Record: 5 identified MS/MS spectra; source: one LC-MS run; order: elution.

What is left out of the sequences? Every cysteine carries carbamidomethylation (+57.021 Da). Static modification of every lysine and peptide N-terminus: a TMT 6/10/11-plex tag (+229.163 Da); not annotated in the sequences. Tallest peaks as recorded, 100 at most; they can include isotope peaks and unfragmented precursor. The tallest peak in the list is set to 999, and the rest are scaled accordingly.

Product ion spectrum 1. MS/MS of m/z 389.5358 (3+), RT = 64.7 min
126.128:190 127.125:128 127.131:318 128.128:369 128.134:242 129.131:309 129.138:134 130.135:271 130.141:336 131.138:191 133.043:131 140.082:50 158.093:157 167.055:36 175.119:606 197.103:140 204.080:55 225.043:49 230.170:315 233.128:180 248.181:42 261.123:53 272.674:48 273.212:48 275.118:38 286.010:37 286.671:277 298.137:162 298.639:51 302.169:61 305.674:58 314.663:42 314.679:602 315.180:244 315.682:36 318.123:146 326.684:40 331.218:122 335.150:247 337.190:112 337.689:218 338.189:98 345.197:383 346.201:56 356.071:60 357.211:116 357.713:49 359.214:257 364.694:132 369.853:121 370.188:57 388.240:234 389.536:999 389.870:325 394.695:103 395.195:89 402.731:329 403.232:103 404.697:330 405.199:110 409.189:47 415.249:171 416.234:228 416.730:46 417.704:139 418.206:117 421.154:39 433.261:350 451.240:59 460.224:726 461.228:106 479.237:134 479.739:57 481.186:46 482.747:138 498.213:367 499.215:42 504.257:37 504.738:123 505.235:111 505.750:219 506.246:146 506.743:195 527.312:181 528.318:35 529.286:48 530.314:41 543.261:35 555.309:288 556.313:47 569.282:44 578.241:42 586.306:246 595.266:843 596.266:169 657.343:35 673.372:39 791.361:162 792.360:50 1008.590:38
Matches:
1. EGRPYCR - 99%
Explained intensity: 54%
Bonds covered: 6 of 6
Precursor neutral mass: 1165.586 Da
Labelled peaks: {"175.119": "y1", "335.150": "y2", "498.213": "y3", "595.266": "y4", "298.137": "y4++", "404.697": "y6++", "359.214": "b1", "416.234": "b2", "286.671": "b3++", "416.730": "b5++", "158.093": "y1-NH3", "318.123": "y2-NH3", "481.186": "y3-NH3", "578.241": "y4-NH3", "791.361": "y6-NH3", "555.309": "b3-NH3", "326.684": "b4-NH3++", "331.218": "a1", "389.536": "precursor+++", "421.154": "PYC internal", "133.043": "Imm-C(cam)", "230.170": "tag ion", "126.128": "reporter ion", "127.125": "reporter ion", "127.131": "reporter ion", "128.128": "reporter ion", "128.134": "reporter ion", "129.131": "reporter ion", "129.138": "reporter ion", "130.135": "reporter ion", "130.141": "reporter ion", "131.138": "reporter ion", "298.639": "y4++ iso1", "389.870": "precursor+++ iso1", "405.199": "y6++ iso1", "499.215": "y3 iso1", "556.313": "b3-NH3 iso1", "596.266": "y4 iso1", "792.360": "y6-NH3 iso1"}

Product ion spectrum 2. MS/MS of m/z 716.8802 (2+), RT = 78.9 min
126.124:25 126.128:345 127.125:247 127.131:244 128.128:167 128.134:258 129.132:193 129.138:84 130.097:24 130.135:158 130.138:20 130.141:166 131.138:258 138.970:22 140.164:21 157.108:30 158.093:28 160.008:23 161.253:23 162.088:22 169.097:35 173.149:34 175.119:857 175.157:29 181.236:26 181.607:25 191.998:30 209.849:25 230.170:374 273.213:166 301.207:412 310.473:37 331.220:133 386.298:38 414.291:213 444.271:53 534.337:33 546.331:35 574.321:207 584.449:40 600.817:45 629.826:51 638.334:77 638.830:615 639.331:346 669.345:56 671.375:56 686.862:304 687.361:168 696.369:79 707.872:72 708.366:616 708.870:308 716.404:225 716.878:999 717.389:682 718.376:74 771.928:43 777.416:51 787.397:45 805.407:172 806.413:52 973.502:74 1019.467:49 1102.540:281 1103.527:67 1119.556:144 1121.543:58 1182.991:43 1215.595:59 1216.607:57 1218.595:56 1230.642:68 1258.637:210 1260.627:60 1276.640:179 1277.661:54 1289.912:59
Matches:
1. ALCSGSPAERR - 99%
Explained intensity: 66%
Bonds covered: 7 of 10
Precursor neutral mass: 1431.746 Da
Labelled peaks: {"175.119": "y1", "331.220": "y2", "1019.467": "y9", "301.207": "b1", "414.291": "b2", "574.321": "b3", "805.407": "b6", "973.502": "b8", "1102.540": "b9", "1258.637": "b10", "629.826": "b10++", "157.108": "y1-H2O", "158.093": "y1-NH3", "787.397": "b6-H2O", "273.213": "a1", "386.298": "a2", "546.331": "a3", "777.416": "a6", "1230.642": "a10", "707.872": "precursor-H2O++", "708.366": "precursor-NH3++", "716.878": "precursor++", "169.097": "PA internal", "230.170": "tag ion", "126.124": "reporter ion", "126.128": "reporter ion", "127.125": "reporter ion", "127.131": "reporter ion", "128.128": "reporter ion", "128.134": "reporter ion", "129.132": "reporter ion", "129.138": "reporter ion", "130.135": "reporter ion", "130.138": "reporter ion", "130.141": "reporter ion", "131.138": "reporter ion", "708.870": "precursor-NH3++ iso1", "806.413": "b6 iso1"}

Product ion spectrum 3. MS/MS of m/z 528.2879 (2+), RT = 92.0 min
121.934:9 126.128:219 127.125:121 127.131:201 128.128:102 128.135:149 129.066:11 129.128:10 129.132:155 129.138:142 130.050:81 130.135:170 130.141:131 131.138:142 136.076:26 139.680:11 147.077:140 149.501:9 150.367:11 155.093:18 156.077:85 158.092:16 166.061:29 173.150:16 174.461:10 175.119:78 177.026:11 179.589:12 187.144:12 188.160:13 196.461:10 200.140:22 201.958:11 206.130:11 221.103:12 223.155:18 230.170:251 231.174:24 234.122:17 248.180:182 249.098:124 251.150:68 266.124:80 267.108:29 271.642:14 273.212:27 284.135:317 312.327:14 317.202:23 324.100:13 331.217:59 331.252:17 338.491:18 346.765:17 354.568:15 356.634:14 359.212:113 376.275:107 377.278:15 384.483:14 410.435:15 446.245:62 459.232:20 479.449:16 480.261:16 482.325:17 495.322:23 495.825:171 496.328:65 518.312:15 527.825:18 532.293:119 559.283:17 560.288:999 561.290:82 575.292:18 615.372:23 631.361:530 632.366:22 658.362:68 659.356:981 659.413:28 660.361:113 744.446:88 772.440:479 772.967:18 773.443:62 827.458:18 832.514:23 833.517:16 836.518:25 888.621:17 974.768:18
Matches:
1. ESNVLHQ - 95%
Explained intensity: 77%
Bonds covered: 6 of 6
Precursor neutral mass: 1054.561 Da
Labelled peaks: {"147.077": "y1", "284.135": "y2", "359.212": "b1", "446.245": "b2", "560.288": "b3", "659.356": "b4", "772.440": "b5", "129.066": "y1-H2O", "266.124": "y2-H2O", "267.108": "y2-NH3", "331.217": "a1", "532.293": "a3", "631.361": "a4", "744.446": "a5", "223.155": "LH-CO internal", "251.150": "LH internal", "230.170": "tag ion", "126.128": "reporter ion", "127.125": "reporter ion", "127.131": "reporter ion", "128.128": "reporter ion", "128.135": "reporter ion", "129.128": "reporter ion", "129.132": "reporter ion", "129.138": "reporter ion", "130.135": "reporter ion", "130.141": "reporter ion", "131.138": "reporter ion", "231.174": "tag ion iso1", "561.290": "b3 iso1", "632.366": "a4 iso1", "660.361": "b4 iso1", "773.443": "b5 iso1"}

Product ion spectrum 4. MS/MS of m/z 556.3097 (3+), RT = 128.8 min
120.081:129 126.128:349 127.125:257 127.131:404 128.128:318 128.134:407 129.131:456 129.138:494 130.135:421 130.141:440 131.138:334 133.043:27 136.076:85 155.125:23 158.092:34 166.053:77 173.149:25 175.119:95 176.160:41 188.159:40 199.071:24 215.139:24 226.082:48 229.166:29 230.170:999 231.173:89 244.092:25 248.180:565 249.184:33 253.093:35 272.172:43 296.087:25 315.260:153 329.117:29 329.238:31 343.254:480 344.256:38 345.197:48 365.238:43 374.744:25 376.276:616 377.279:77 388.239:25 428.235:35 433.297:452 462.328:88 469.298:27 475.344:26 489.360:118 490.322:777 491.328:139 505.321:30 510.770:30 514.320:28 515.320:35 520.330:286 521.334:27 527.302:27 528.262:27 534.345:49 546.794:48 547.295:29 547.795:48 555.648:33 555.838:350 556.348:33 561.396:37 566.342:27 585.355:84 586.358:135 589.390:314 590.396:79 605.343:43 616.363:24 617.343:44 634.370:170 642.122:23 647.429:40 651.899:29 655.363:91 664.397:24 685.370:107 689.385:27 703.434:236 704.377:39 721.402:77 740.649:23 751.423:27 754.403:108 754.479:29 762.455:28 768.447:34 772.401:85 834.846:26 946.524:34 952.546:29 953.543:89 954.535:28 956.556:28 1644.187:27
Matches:
1. IFVNQDSNSGK - 99%
Explained intensity: 72%
Bonds covered: 9 of 10
Precursor neutral mass: 1665.907 Da
Labelled peaks: {"376.276": "y1", "433.297": "y2", "520.330": "y3", "634.370": "y4", "721.402": "y5", "343.254": "b1", "490.322": "b2", "589.390": "b3", "703.434": "b4", "946.524": "b6", "616.363": "y4-H2O", "617.343": "y4-NH3", "704.377": "y5-NH3", "315.260": "a1", "462.328": "a2", "561.396": "a3", "244.092": "QD internal", "120.081": "Imm-F", "230.170": "tag ion", "126.128": "reporter ion", "127.125": "reporter ion", "127.131": "reporter ion", "128.128": "reporter ion", "128.134": "reporter ion", "129.131": "reporter ion", "129.138": "reporter ion", "130.135": "reporter ion", "130.141": "reporter ion", "131.138": "reporter ion", "231.173": "tag ion iso1", "344.256": "b1 iso1", "377.279": "y1 iso1", "491.328": "b2 iso1", "521.334": "y3 iso1", "590.396": "b3 iso1"}

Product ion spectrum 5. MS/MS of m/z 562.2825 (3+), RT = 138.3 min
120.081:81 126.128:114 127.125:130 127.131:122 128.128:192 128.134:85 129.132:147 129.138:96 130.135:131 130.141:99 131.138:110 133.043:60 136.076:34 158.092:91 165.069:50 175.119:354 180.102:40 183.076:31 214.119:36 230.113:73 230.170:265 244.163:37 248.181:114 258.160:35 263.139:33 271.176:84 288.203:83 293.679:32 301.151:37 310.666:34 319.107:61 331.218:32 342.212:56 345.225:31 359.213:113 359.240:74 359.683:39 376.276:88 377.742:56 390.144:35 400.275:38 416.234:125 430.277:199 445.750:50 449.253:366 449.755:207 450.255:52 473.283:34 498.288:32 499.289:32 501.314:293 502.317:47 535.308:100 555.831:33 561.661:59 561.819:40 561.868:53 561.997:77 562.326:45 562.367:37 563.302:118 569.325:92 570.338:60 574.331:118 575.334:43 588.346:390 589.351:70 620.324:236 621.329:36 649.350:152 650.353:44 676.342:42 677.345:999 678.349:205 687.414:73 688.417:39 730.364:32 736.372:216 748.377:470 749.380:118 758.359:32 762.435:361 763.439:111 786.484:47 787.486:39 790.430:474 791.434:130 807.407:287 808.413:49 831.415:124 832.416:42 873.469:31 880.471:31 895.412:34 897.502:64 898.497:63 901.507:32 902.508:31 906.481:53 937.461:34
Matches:
1. EGFGGLM[+15.9949]CSAAAIR - 99%
Explained intensity: 70%
Bonds covered: 12 of 13
Precursor neutral mass: 1683.826 Da
Labelled peaks: {"175.119": "y1", "288.203": "y2", "359.240": "y3", "430.277": "y4", "501.314": "y5", "588.346": "y6", "748.377": "y7", "895.412": "y8", "359.213": "b1", "416.234": "b2", "620.324": "b4", "677.345": "b5", "790.430": "b6", "937.461": "b7", "158.092": "y1-NH3", "271.176": "y2-NH3", "342.212": "y3-NH3", "570.338": "y6-H2O", "730.364": "y7-H2O", "831.415": "y8-CH4SO", "873.469": "b7-CH4SO", "331.218": "a1", "535.308": "a3", "649.350": "a5", "762.435": "a6", "214.119": "AAA internal", "230.113": "SAA internal", "301.151": "SAAA internal", "319.107": "CSA internal", "390.144": "CSAA internal", "120.081": "Imm-F", "133.043": "Imm-C(cam)", "230.170": "tag ion", "126.128": "reporter ion", "127.125": "reporter ion", "127.131": "reporter ion", "128.128": "reporter ion", "128.134": "reporter ion", "129.132": "reporter ion", "129.138": "reporter ion", "130.135": "reporter ion", "130.141": "reporter ion", "131.138": "reporter ion", "502.317": "y5 iso1", "589.351": "y6 iso1", "621.329": "b4 iso1", "650.353": "a5 iso1", "678.349": "b5 iso1", "749.380": "y7 iso1", "763.439": "a6 iso1", "791.434": "b6 iso1", "832.416": "y8-CH4SO iso1"}

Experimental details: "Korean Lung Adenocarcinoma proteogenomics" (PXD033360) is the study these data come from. Organism of origin: Homo sapiens. Experimental condition: material: lung tissue; clinical group: never-smoker lung adenocarcinoma without EGFR or ALK alteration; extract: tryptic peptides, high-pH reversed-phase fraction, global proteome; fraction: 15. The protease here was trypsin. MS2 spectra: HCD, acquired on Q Exactive.